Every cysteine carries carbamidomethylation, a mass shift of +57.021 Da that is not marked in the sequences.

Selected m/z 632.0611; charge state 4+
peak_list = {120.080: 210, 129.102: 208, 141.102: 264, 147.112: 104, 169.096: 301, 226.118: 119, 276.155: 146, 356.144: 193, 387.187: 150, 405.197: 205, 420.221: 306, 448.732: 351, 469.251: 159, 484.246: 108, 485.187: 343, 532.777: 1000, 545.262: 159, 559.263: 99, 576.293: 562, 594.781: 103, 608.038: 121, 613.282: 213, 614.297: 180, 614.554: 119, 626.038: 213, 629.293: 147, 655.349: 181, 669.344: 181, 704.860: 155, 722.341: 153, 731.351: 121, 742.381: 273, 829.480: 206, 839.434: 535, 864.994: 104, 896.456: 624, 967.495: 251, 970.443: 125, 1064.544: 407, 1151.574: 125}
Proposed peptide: APLDSKDENFASVSPAGPSSVHNAK
Estimated confidence: high
Could also be: -
PTMs: none
Elemental formula: C108H169N31O39
Calculated monoisotopic mass: 2524.2194 Da
Precursor mass error: -1.6 ppm
Bond coverage: 14 of 24
Organism: Saccharomyces cerevisiae
Specificity: one end was not made by the enzyme
Annotation:
* 147.112 = y1
* 469.251 = y4
* 655.349 = y6
* 742.381 = y7
* 839.434 = y8
* 420.221 = y8 2+
* 896.456 = y9
* 448.732 = y9 2+
* 967.495 = y10
* 1064.544 = y11
* 532.777 = y11 2+
* 1151.574 = y12
* 576.293 = y12 2+
* 669.344 = y14 2+
* 704.860 = y15 2+
* 614.297 = y24 4+
* 169.096 = b2
* 970.443 = b9
* 559.263 = b10 2+
* 594.781 = b11 2+
* 731.351 = b14 2+
* 129.102 = y1-H2O
* 629.293 = b12-H2O 2+
* 722.341 = b14-H2O 2+
* 141.102 = a2
* 226.118 = internal PAG
* 120.080 = imm F
* 614.554 = y24 4+ M+1

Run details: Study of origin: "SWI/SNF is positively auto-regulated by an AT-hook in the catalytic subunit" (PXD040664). This one is from Saccharomyces cerevisiae. The sample: material: purified SWI/SNF complex bound to nucleosomes; treatment: BS3 crosslinking; dose: 115 uM BS3; time: 2 h crosslinking. Proteins were digested with trypsin. How were the spectra acquired? On LTQ Orbitrap Elite, using HCD.